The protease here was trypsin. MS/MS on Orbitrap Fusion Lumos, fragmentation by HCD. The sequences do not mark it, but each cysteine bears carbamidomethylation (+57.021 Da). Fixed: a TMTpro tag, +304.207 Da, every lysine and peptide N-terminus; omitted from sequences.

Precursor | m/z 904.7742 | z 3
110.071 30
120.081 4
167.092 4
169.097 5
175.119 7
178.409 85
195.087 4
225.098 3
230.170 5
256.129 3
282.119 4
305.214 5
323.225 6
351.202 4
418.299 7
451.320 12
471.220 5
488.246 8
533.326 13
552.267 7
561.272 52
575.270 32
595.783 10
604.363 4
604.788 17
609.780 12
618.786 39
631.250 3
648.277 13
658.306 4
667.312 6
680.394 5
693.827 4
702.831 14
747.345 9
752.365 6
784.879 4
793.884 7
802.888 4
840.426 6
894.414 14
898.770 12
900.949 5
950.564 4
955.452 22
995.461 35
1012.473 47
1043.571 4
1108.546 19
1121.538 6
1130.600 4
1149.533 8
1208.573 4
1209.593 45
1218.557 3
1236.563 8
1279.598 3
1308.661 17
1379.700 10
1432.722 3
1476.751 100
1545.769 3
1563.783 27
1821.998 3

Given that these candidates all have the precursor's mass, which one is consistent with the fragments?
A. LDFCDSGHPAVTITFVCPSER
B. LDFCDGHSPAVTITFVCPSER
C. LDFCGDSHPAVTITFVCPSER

The answer is B. Matches among the b and y ions: 22 for A, 26 for B and 22 for C.

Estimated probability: 99%
Assigned peaks: {"110.071": "H immonium", "120.081": "F immonium", "167.092": "int. GH-CO", "169.097": "int. PA", "175.119": "y1", "195.087": "int. GH", "225.098": "int. HS", "256.129": "int. SPA", "282.119": "int. GHS", "305.214": "tag ion", "418.299": "b1", "471.220": "y4-NH3", "488.246": "y4", "533.326": "b2", "575.270": "b7 2+", "609.780": "b8-H2O 2+", "618.786": "b8 2+", "631.250": "y5-NH3", "648.277": "y5", "658.306": "b9-H2O 2+", "667.312": "b9 2+", "680.394": "b3", "693.827": "b10-H2O 2+", "702.831": "b10 2+", "747.345": "y6", "752.365": "b11 2+", "793.884": "b12-H2O 2+", "802.888": "b12 2+", "840.426": "b4", "894.414": "y7", "898.770": "precursor-H2O 3+", "900.949": "b14-H2O 2+", "955.452": "b5", "995.461": "y8", "1012.473": "b6", "1108.546": "y9", "1121.538": "a7", "1149.533": "b7", "1208.573": "a8", "1209.593": "y10", "1218.557": "b8-H2O", "1236.563": "b8", "1308.661": "y11", "1379.700": "y12", "1476.751": "y13", "1545.769": "y14-H2O", "1563.783": "y14"}